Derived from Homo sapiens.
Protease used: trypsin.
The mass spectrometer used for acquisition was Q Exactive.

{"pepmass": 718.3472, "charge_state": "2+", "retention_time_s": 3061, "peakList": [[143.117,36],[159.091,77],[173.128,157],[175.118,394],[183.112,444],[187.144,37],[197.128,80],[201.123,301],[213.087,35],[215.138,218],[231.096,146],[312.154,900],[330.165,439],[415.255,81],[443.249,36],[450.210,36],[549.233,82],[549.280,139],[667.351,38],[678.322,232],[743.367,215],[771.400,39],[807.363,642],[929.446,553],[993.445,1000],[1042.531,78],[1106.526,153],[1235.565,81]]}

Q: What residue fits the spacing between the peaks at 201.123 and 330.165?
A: The distance between the peaks is 129.042, which fits the residue mass of glutamate (E), 129.043.

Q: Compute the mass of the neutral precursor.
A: Applying (m/z − 1.00728) × 2 yields 1434.680 Da.

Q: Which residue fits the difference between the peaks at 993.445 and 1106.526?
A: Measured gap 113.081 versus residue mass 113.084: a match to leucine or isoleucine (L/I).

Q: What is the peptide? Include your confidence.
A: VTEIWQ[+0.9840]EVM[+15.9949]QR (near certain)

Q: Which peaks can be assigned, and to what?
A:
m/z 175.118: y1 +R
m/z 450.210: y3 +M[+15.9949]Q
m/z 549.280: y4 +V
m/z 678.322: y5 +E
m/z 807.363: y6 +Q[+0.9840]
m/z 993.445: y7 +W
m/z 1106.526: y8 +I
m/z 1235.565: y9 +E
m/z 201.123: b2 +VT
m/z 330.165: b3 +E
m/z 443.249: b4 +I
m/z 743.367: y6-64
m/z 929.446: y7-64
m/z 1042.531: y8-64
m/z 183.112: b2-18
m/z 312.154: b3-18
m/z 173.128: a2
m/z 415.255: a4
m/z 213.087: internal TE-18
m/z 231.096: internal TE
m/z 159.091: imm. W

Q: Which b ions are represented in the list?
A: b2, b3 and b4.

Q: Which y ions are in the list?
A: y1, y3, y4, y5, y6, y7, y8 and y9.

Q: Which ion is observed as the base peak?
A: m/z 993.445, ion y7, the last 7 residues (WQEVMQR), charge 1+.

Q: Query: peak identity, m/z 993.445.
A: m/z 993.445 represents y7, namely the last 7 residues (WQEVMQR), charge 1+.